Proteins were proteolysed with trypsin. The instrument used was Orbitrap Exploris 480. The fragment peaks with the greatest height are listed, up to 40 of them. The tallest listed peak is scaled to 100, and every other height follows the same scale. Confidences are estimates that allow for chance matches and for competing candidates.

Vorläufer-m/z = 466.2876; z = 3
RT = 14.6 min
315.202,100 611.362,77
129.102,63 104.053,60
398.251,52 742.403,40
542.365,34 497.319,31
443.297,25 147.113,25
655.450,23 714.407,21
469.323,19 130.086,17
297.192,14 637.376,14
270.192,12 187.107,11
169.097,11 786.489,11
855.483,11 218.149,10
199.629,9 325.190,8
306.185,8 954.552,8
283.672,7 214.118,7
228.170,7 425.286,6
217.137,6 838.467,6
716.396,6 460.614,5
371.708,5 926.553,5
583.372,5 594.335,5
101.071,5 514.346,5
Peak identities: {"147.113": "y1 +K", "218.149": "y2 +A", "315.202": "y3 +P", "443.297": "y4 +K", "542.365": "y5 +V", "655.450": "y6 +L", "786.489": "y7 +M", "270.192": "b2 +RL", "398.251": "b3 +Q", "199.629": "b3++", "497.319": "b4 +V", "611.362": "b5 +N", "306.185": "b5++", "742.403": "b6 +M", "371.708": "b6++", "855.483": "b7 +L", "954.552": "b8 +V", "129.102": "y1-H2O", "130.086": "y1-NH3", "297.192": "y3-H2O", "425.286": "y4-H2O", "594.335": "b5-NH3", "838.467": "b7-NH3", "469.323": "a4", "714.407": "a6", "926.553": "a8", "460.614": "p-NH3+++", "169.097": "int(PA)", "214.118": "int(VN)", "228.170": "int(VK)", "101.071": "Imm-Q", "104.053": "Imm-M"}
Ranked matches:
1. RLQVNMLVKPAK - 99%
Chemical formula: C62H113N19O15S
Theoretical neutral mass: 1395.8384 Da
Precursor mass error: +1.8 ppm
Intensity explained: 92%
Bonds covered: 10 of 11
Observed mass: 1395.841 Da
Stretches of unproven order: R1-L2